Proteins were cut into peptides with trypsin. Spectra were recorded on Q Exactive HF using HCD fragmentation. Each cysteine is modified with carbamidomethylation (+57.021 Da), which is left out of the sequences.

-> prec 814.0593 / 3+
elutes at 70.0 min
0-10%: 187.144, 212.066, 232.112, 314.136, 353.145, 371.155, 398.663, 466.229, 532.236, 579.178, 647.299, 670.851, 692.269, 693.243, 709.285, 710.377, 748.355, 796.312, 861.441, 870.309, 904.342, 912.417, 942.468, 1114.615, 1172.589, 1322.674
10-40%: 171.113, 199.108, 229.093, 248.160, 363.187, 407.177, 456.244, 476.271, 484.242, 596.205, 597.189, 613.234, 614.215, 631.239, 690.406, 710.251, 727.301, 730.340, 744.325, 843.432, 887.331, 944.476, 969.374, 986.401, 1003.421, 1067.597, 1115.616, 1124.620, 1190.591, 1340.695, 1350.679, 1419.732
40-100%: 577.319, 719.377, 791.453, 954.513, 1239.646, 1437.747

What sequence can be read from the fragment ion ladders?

The neutral mass is 2439.156 Da for the 3+ precursor at m/z 814.0593.

y series, C-terminal end first, starting from the mass of water plus a proton (19.018):
y2 248.160: +229.142 = a gap that could be K + T
y3 363.187: +115.027 = D
y4 476.271: +113.084 = L/I
y5 577.319: +101.048 = T
y6 690.406: +113.087 = L/I
y7 791.453: +101.047 = T
y8 954.513: +163.060 = Y
y9 1067.597: +113.084 = L/I
y10 1124.620: +57.023 = G
y11 1239.646: +115.026 = perhaps D
y12 1340.695: +101.049 = T
y13 1437.747: +97.052 = P
Spacing between the final y ion and MH+: 1002.42 = residues left unassigned

b series, read from the N-terminus, beginning at a proton (1.007):
b2 229.093: +228.086 = a gap that could be M + P, or N + N
b ion 631.239: +402.146 = residues left unassigned
b ion 744.325: +113.086 = L/I
b ion 1003.421: +259.096 = a gap that could be C(+57.02) + V, or M + Q

Reading, N- to C-terminus: [228.086][402.146]L[259.096]PT[115.026]GLYTLTLD[229.142] (unresolved stretches are given as masses). Each L may be isoleucine.

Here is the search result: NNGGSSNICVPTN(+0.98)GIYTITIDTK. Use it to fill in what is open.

228.086: NN, 228.086 by calculation
402.146: GGSSN, 402.150 by calculation
259.096: C(+57.02)V, 259.099 by calculation
115.026: N(+0.98), 115.027 by calculation
229.142: TK, 229.143 by calculation
Whole peptide: calculated 2439.159 Da, measured 2439.156.

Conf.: very strong
Peak identities:
GI internal 171.11
PT internal 199.11
b2-NH3 212.07
b2 229.09
y2 248.16
PTN(+0.98) internal 314.14
y3 363.19
PTN(+0.98)G internal 371.16
y4 476.27
PTN(+0.98)GI internal 484.24
y5 577.32
b7-H2O 613.23
b7-NH3 614.22
b7 631.24
PTN(+0.98)GIY internal 647.30
y12²⁺ 670.85
y6 690.41
y13-H2O²⁺ 710.38
y13²⁺ 719.38
b8-NH3 727.30
b8 744.33
y7 791.45
b9-NH3 887.33
y8 954.51
b10-NH3 986.40
b10 1003.42
y9 1067.60
y10 1124.62
y11 1239.65
y12-H2O 1322.67
y12 1340.70
y13-H2O 1419.73
y13 1437.75